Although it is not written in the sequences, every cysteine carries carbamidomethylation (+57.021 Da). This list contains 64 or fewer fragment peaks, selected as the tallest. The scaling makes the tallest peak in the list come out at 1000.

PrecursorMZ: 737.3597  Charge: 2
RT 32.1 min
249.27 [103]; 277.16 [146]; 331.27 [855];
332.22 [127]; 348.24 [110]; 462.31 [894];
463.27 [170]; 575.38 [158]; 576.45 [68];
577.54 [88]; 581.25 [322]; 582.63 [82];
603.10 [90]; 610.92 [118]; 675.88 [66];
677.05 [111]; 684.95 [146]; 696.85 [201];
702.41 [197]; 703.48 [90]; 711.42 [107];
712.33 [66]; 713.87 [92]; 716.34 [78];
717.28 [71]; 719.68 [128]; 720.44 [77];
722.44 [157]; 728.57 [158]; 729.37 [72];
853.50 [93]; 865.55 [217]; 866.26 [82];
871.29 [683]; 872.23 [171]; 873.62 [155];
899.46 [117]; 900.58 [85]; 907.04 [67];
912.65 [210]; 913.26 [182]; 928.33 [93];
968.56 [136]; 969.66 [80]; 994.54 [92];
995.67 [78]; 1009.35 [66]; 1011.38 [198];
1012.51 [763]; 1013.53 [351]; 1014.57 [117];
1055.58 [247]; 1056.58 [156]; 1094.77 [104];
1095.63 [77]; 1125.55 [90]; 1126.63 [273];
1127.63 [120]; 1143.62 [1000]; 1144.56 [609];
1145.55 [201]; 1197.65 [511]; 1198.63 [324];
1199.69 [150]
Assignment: IYAASDMFLMPSK (very strong, 99%)
Elemental formula: C67H104N14O19S2
Monoisotopic mass: 1472.7044 Da
Matched intensity: 60%
Residues whose order the peaks leave open: I1-Y2, P11-K13
Ions assigned: b10 1143.62, y4 462.31, y3 331.27, b9 1012.51, b10 13C 1144.56, y11 1197.65, b9 13C 1013.53, y11 13C 1198.63, y10 1126.63, y9 1055.58, y4 13C 463.27, y5 575.38, precursor-H2O²⁺ 728.57, y6 722.44, y9 13C 1056.58, b2 277.16, y8 968.56, y10 13C 1127.63, b8 899.46, b3 348.24, a2 249.27, y7 853.50, b9-H2O 994.54, b10-H2O 1125.55, b8 13C 900.58, y8 13C 969.66, y5 13C 576.45

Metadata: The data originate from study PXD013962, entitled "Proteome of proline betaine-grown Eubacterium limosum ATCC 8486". The sample was taken from Eubacterium limosum. Conditions of this sample: strain: ATCC 8486; material: cells; medium: defined medium with 50 mM proline betaine; treatment: growth substrate proline betaine. The digesting enzyme was trypsin. The mass spectrometer was Orbitrap Fusion. Fragment tolerance: 0.5 m/z.